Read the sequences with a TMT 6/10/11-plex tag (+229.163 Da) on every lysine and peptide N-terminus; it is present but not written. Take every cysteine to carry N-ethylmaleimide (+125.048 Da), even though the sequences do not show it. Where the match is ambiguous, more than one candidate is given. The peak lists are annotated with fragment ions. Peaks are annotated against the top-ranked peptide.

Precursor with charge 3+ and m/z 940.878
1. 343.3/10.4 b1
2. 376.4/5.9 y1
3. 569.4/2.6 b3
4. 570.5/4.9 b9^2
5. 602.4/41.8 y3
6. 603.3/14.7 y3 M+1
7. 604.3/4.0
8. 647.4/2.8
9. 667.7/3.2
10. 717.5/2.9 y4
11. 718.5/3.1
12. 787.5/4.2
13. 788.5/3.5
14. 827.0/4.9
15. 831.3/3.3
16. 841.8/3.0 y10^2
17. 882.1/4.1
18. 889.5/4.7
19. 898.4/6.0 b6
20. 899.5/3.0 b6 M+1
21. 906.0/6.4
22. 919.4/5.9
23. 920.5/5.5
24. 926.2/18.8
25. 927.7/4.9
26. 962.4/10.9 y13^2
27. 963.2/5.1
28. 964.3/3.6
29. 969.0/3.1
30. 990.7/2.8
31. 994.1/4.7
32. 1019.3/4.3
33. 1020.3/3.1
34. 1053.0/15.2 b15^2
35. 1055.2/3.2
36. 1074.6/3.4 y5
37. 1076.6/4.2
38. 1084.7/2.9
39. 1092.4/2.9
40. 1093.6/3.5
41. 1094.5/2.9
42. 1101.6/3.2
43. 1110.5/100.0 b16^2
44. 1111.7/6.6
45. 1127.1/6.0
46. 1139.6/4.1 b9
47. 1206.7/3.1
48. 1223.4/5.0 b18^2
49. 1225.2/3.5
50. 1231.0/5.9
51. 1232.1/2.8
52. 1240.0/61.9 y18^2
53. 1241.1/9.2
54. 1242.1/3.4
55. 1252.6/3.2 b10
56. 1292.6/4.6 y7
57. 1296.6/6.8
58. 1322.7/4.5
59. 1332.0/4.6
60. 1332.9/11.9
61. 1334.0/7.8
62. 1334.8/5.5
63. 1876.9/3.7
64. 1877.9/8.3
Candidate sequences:
  LPETIDLGALYLSMKDPEK	confident, 99%
Modifications: only the fixed ones; Bond coverage: 10 of 18; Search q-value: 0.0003; Source protein: Pleckstrin (Plek, Q9JHK5); Residues: 120-138; Taxon: Mus musculus; Order taken from the database: P2-E3, T4-D6, L7-A9, Y11-L12, S13-M14, P17-E18

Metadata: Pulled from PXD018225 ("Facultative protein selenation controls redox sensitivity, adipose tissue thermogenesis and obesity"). The sample material stems from Mus musculus. Protein digestion was performed with trypsin. For these measurements the instrument was LTQ Orbitrap Velos and fragmentation was done by CID. Fragment masses are of low resolution, good to about 0.5 m/z.